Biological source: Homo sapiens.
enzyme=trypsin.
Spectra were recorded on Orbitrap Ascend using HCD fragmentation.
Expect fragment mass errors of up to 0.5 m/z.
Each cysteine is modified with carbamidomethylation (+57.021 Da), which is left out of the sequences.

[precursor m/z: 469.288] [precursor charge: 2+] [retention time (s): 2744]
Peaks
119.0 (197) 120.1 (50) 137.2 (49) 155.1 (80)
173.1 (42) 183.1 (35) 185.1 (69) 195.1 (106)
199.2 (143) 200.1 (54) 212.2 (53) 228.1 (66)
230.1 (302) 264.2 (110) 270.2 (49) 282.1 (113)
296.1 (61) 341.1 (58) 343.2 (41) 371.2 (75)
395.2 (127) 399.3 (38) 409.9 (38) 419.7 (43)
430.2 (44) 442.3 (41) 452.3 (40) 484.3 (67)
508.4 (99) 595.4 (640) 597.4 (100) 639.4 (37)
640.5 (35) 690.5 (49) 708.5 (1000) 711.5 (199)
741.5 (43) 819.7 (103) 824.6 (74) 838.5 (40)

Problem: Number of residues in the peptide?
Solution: Number of residues: 8.

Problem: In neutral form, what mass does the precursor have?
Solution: 936.561 Da, obtained as 2 × (m/z − 1.00728).

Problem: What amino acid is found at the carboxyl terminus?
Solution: R, arginine.

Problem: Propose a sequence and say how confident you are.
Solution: TQLSLLPR[+10.0083] - 0.99

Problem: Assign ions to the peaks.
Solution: 708.5 -> y6; 595.4 -> y5; 230.1 -> b2; 395.2 -> y3; 282.1 -> y2; 264.2 -> y2-18; 508.4 -> y4; 185.1 -> y1; 212.2 -> b2-18; 690.5 -> y6-18; 430.2 -> b4; 343.2 -> b3; 639.4 -> b6-17

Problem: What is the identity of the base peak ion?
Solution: It is y6 at m/z 708.5: the last 6 residues (LSLLPR), charge 1+.

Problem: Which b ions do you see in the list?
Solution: b2, b3 and b4.